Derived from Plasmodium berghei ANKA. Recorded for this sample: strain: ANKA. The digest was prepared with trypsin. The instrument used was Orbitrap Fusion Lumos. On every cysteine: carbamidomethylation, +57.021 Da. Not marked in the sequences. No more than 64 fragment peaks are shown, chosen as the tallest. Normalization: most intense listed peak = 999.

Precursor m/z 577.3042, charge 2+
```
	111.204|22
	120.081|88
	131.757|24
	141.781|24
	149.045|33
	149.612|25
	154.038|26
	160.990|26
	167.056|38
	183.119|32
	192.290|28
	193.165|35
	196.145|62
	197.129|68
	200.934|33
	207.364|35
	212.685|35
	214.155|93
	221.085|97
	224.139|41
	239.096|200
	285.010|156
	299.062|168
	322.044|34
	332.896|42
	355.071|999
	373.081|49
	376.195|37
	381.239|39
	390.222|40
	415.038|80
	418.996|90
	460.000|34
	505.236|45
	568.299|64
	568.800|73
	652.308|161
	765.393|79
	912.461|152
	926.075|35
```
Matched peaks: 120.081: immonium F; 214.155: a2; 224.139: b2-H2O; 376.195: y3; 505.236: y4; 568.299: p-H2O²⁺; 568.800: p-H2O²⁺+i; 652.308: y5; 765.393: y6; 912.461: y7
Likeliest peptide: QIFLFESNR
Confidence: very strong, 99%
Mods: none | Molecular formula: C53H80N14O15 | Precursor error: +0.9 ppm | Bonds covered: 5 of 8 | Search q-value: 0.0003 | Taxon: Plasmodium berghei | Measured neutral mass: 1152.594 Da | Residues whose order the peaks leave open: Q1-I2, S7-R9